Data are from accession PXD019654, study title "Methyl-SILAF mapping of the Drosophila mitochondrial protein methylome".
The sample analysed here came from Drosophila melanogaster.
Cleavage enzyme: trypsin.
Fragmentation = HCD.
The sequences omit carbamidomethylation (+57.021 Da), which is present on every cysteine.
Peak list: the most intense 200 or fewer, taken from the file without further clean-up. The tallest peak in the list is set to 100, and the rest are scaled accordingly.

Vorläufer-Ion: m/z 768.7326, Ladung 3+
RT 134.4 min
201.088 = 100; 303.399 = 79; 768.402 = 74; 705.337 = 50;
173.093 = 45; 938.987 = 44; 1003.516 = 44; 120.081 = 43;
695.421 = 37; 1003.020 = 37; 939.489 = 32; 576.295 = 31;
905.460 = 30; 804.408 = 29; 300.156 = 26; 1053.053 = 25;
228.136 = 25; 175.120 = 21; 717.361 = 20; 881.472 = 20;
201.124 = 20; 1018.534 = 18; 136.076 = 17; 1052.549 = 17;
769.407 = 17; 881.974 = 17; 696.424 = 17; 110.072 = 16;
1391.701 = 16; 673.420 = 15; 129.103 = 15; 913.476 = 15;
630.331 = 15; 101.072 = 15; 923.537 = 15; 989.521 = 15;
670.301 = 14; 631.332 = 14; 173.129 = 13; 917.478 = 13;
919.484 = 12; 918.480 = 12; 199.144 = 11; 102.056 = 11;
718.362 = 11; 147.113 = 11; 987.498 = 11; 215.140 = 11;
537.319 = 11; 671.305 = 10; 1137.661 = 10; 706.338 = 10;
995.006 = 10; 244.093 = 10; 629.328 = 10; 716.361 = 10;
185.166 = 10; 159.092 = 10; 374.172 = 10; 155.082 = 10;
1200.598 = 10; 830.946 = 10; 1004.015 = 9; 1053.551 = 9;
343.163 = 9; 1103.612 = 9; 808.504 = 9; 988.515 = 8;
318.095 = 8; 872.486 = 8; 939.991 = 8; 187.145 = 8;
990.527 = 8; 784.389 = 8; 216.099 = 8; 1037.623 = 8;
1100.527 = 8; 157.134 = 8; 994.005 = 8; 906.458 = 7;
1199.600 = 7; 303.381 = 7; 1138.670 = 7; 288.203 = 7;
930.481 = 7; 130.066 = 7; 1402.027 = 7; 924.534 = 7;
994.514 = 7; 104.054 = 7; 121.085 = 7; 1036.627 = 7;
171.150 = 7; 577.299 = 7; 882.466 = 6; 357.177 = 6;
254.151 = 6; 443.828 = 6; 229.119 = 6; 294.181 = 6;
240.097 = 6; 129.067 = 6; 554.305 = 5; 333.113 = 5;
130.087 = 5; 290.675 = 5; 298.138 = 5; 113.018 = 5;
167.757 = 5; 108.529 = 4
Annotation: 175.12 y1, 288.20 y2, 576.30 y4, 705.34 y5, 804.41 y6, 905.46 y7, 1018.53 y8, 1391.70 y11, 830.95 y13++, 881.47 y14++, 938.99 y15++, 1003.02 y16++, 1052.55 y17++, 201.09 b2, 300.16 b3, 913.48 b8, 930.48 y15-NH3++, 994.01 y16-H2O++, 173.09 a2, 173.13 internal TV-CO, 187.15 internal TL-CO, 201.12 internal TV, 215.14 internal TL, 216.10 internal QD-CO, 228.14 internal VQ, 229.12 internal EV, 244.09 internal QD, 343.16 internal VQD, 357.18 internal EVQ, 374.17 internal PFE, 101.07 imm Q, 102.06 imm E, 120.08 imm F, 121.09 imm F iso1, 577.30 y4 iso1, 706.34 y5 iso1, 881.97 y14++ iso1, 906.46 y7 iso1, 939.49 y15++ iso1, 939.99 y15++ iso2, 994.51 y16-H2O++ iso1, 1003.52 y16++ iso1, 1004.02 y16++ iso2, 1053.05 y17++ iso1, 1053.55 y17++ iso2
Assignment: AEVQDTLRPFELTVEQCLR
Confidence: confident, 99%
Modifications: only the fixed ones
Elemental formula: C99H162N28O33S
Precursor mass error: +7.8 ppm
Bonds covered: 13 of 18
Protein match: Dimethyladenosine transferase 1, mitochondrial (mtTFB1, Q9VTM5)
Measured neutral mass: 2303.176 Da
Order not shown by the fragments: A1-E2, L7-R8, P9-E11, Q16-C17